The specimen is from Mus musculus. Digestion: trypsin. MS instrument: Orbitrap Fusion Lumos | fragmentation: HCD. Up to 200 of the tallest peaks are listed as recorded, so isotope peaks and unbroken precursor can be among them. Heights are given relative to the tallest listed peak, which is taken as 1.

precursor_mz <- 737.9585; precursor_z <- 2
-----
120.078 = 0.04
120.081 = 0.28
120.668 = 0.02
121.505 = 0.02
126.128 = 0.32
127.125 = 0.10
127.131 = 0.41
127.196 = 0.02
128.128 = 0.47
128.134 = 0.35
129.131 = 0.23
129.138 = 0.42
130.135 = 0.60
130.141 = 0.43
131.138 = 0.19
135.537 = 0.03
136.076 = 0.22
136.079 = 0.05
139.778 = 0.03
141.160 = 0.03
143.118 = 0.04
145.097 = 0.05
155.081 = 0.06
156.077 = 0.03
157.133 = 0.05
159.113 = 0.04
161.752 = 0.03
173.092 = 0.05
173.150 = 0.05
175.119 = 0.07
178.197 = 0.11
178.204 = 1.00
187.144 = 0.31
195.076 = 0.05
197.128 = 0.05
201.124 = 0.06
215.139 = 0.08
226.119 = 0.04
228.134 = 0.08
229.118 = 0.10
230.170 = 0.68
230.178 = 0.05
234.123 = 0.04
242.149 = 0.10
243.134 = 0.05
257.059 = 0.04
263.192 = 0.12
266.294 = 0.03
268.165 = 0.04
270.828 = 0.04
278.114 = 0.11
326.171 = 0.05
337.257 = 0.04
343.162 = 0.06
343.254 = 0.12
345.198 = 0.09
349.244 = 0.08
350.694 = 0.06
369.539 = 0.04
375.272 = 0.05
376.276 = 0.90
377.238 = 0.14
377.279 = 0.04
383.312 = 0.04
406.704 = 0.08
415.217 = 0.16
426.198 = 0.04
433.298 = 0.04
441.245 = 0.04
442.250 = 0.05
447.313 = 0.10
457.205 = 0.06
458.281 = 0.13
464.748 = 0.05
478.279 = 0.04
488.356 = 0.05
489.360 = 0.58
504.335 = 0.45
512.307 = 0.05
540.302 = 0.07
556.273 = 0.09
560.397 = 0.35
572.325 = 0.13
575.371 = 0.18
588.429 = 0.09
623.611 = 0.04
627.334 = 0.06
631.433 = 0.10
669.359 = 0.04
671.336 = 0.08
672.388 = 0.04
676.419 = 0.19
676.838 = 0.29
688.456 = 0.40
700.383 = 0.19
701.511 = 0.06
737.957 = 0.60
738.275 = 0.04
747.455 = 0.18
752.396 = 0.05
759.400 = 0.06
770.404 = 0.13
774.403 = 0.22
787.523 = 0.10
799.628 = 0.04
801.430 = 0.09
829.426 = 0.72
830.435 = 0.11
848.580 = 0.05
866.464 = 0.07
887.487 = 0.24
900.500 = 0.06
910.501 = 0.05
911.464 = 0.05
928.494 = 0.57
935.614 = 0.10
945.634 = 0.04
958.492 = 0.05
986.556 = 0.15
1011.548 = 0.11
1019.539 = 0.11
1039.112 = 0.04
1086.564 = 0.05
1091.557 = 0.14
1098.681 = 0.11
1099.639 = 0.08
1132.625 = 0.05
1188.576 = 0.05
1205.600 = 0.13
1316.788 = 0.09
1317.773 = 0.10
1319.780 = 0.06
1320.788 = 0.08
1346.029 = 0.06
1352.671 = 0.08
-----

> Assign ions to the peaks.
376.276: y1 +K[TMT6plex] | 489.360: y2 +L | 588.429: y3 +V | 701.511: y4 +L | 848.580: y5 +F | 935.614: y6 +S | 1098.681: y7 +Y | 377.238: b1 +[TMT6plex]-F | 540.302: b2 +Y | 627.334: b3 +S | 774.403: b4 +F | 887.487: b5 +L | 986.556: b6 +V | 1099.639: b7 +L | 349.244: a1 | 512.307: a2 | 737.957: precursor^2 | 120.081: Imm-F | 136.076: Imm-Y | 230.170: intact tag | 126.128: reporter | 127.125: reporter | 127.131: reporter | 128.128: reporter | 128.134: reporter | 129.131: reporter | 129.138: reporter | 130.135: reporter | 130.141: reporter | 131.138: reporter | 377.279: y1 13C

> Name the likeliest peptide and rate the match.
[TMT6plex]-FYSFLVLK[TMT6plex] (prob. 99%)

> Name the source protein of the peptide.
Double-strand-break repair protein rad21 homolog (Rad21, Q61550), residues 601 to 608.

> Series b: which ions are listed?
b1, b2, b3, b4, b5, b6 and b7.

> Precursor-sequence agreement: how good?
Against the calculated m/z of 737.9573, the error is +1.6 ppm.

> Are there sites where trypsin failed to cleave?
None were missed.